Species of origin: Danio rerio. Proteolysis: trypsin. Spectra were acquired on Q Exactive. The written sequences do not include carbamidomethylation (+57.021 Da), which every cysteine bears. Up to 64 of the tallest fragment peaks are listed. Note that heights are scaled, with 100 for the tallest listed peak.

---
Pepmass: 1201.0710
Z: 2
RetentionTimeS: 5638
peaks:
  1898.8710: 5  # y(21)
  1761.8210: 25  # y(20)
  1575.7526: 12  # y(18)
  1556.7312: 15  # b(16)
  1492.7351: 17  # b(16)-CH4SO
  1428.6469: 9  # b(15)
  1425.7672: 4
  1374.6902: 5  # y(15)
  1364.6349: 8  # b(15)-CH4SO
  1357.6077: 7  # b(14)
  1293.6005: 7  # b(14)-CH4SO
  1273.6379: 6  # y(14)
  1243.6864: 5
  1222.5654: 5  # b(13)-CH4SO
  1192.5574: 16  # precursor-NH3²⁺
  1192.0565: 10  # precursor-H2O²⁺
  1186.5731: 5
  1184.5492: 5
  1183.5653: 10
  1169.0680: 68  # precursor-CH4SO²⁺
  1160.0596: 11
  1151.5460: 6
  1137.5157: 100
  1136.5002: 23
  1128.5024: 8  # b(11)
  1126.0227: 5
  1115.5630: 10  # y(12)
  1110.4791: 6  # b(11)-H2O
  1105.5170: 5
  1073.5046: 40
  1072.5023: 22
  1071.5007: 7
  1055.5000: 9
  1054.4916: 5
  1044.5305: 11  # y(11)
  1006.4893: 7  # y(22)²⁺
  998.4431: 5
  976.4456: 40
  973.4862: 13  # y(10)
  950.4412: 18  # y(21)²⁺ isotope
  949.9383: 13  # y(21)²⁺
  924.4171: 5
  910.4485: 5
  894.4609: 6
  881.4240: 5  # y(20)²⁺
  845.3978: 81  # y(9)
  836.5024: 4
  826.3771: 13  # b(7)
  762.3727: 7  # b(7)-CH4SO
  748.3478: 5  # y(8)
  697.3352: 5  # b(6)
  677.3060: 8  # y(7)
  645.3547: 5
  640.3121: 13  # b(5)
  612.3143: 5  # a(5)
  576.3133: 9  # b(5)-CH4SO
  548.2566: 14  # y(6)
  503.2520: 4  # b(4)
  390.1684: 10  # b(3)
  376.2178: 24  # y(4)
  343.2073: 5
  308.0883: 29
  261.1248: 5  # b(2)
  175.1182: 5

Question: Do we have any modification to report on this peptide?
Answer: Yes. Modification entry: oxidation on M2.

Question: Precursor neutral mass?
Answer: It is 2400.127 Da, since (m/z − 1.00728) × 2 gives that value.

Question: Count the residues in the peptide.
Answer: A total of 25 residues.

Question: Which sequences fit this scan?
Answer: LM(+15.99)ELHGEGGSTSAAAKPAEGDTGAK [very high]

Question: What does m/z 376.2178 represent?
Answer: m/z 376.2178 represents y(4), namely the last 4 residues (TGAK), charge 1+.